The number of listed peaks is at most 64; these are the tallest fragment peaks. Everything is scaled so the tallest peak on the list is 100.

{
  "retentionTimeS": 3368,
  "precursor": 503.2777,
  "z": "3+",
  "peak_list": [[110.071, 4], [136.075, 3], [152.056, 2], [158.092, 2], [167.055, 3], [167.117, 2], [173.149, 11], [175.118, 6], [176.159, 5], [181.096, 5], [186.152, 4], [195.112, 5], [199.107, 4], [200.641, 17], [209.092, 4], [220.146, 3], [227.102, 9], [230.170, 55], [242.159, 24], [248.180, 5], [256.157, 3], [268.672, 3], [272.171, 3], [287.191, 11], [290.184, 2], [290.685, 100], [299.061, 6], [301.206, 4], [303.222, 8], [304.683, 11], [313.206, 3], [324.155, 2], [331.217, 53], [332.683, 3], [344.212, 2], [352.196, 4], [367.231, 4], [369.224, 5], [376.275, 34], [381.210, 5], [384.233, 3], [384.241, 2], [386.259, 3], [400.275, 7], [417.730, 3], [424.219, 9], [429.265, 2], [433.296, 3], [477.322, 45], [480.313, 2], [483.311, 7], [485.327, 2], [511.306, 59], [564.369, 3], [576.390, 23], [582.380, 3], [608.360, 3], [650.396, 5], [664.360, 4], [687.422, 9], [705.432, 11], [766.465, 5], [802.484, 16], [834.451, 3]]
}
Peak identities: y_1 at 376.275; y_2 at 477.322; y_3 at 576.390; y_4 at 705.432; y_5 at 802.484; b_1 at 331.217; y_4-H2O at 687.422; y_4-H2O++ at 344.212; b_3-H3PO4 at 511.306; b_4-H3PO4 at 608.360; b_6-H3PO4 at 834.451; a_1 at 303.222; a_2 at 400.275; int(PP-CO) at 167.117; int(PP) at 195.112; int(PE-CO) at 199.107; int(PE-H2O) at 209.092; int(PE) at 227.102; int(PPE) at 324.155; tag ion at 230.170
Likeliest peptide: [TMT6plex]-TPT[Phospho]PPEVTK[TMT6plex] (confidence 0.99)
Theoretical neutral mass: 1506.8101 Da
Precursor mass error: +0.8 ppm
Bonds covered: 6 of 8
Protein match: Spindle and kinetochore-associated protein 3 (SKA3, Q8IX90)
Location: 358-366
Precursor neutral mass: 1506.811 Da
Order not shown by the fragments: P2-P4

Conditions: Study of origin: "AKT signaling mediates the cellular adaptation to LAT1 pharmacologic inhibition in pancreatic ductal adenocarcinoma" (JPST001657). Organism(s): Homo sapiens. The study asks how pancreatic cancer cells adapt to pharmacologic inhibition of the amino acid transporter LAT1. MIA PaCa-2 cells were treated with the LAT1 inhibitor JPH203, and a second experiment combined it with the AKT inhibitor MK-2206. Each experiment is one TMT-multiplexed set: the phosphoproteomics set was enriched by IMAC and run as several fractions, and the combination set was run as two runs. For digestion, trypsin was used. The data come from Q Exactive.